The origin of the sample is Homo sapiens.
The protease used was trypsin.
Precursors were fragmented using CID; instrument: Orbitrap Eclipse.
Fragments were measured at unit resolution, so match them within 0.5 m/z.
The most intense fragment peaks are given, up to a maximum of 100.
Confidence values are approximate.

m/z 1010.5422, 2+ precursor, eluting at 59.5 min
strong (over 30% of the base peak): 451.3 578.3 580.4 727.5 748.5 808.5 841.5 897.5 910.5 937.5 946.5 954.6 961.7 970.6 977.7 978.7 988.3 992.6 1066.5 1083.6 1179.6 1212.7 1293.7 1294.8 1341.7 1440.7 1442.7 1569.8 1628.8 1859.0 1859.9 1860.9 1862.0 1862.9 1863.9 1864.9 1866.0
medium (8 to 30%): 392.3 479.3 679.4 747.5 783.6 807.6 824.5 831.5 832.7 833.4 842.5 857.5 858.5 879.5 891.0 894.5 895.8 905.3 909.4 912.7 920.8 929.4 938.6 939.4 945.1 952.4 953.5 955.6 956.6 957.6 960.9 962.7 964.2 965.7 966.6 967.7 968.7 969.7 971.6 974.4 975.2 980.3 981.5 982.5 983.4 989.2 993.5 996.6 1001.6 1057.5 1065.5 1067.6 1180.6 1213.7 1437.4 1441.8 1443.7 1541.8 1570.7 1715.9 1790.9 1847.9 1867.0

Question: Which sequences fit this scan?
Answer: {"[TMTpro]-SSVTEEELNFEK[TMTpro]": 0.99}

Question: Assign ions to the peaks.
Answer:
392.3,b1
451.3,y1 or a2
479.3,b2
578.3,b3
580.4,y2
679.4,b4
727.5,y3
808.5,b5
824.5,y4-NH3
841.5,y4
842.5,y4+i
937.5,b6
938.6,b6+i
954.6,y5
955.6,y5+i
1001.6,precursor-H2O^2
1066.5,b7
1067.6,b7+i
1083.6,y6
1179.6,b8
1180.6,b8+i
1212.7,y7
1213.7,y7+i
1293.7,b9
1294.8,b9+i
1341.7,y8
1440.7,b10
1441.8,b10+i
1442.7,y9
1443.7,y9+i
1541.8,y10
1569.8,b11
1570.7,b11+i
1628.8,y11

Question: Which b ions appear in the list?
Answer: b1, b2, b3, b4, b5, b6, b7, b8, b9, b10 and b11.

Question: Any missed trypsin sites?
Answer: Count: 0.

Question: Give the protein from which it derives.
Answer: Cytoplasmic protein NCK2 (NCK2, O43639), residues 207 to 218.